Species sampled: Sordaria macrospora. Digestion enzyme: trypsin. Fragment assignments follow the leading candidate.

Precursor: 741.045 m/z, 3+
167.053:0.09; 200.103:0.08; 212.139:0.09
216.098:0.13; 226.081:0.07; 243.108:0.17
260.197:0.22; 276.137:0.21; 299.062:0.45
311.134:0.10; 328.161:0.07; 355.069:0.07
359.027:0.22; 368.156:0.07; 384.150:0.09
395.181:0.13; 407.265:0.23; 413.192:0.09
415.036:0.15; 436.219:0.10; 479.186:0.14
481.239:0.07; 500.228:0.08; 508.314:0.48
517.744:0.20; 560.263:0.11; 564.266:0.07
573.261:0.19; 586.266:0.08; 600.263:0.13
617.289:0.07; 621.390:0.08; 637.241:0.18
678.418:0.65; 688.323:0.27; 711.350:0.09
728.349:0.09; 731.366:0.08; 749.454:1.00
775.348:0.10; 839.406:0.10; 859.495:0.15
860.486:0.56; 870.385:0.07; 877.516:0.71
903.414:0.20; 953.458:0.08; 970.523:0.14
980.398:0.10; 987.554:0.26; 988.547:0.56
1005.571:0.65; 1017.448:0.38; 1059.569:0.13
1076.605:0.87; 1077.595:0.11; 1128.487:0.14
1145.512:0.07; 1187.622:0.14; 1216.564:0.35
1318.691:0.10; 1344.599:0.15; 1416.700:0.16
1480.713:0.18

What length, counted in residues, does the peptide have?
It has 19 residues.

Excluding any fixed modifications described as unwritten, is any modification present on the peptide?
Yes, as follows: oxidation on M1.

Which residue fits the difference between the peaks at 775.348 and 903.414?
Difference 128.066, in line with glutamine (Q) (residue mass 128.059).

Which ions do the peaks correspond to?
200.103: internal-QA, 212.139: b2-CH4SO, 216.098: internal-QS, 243.108: internal-QN, 260.197: y2, 276.137: b2, 328.161: internal-QAQ, 395.181: b3-H2O, 407.265: y3, 413.192: b3, 500.228: b8-H2O(2+), 508.314: y4, 560.263: b4, 573.261: b9(2+), 600.263: b10-NH3(2+), 621.390: y5, 678.418: y6, 688.323: b5, 749.454: y7, 775.348: b6, 859.495: y8-H2O, 860.486: y8-NH3, 877.516: y8, 903.414: b7, 953.458: b8-CH4SO, 987.554: y9-H2O, 988.547: y9-NH3, 1005.571: y9, 1017.448: b8, 1059.569: y10-NH3, 1076.605: y10, 1128.487: b9-NH3, 1145.512: b9, 1216.564: b10, 1318.691: y12, 1344.599: b11

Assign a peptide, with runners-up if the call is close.
M(+15.99)KHFQSQNQAQQAGITFLK
Chance of being right: 99%

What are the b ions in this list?
b2, b3, b4, b5, b6, b7, b8, b9, b10 and b11.

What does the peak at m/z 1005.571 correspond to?
The annotation at m/z 1005.571 is y9, which stands for the last 9 residues (QQAGITFLK), charge 1+.

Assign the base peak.
That's y7 at m/z 749.454, in other words the last 7 residues (AGITFLK), charge 1+.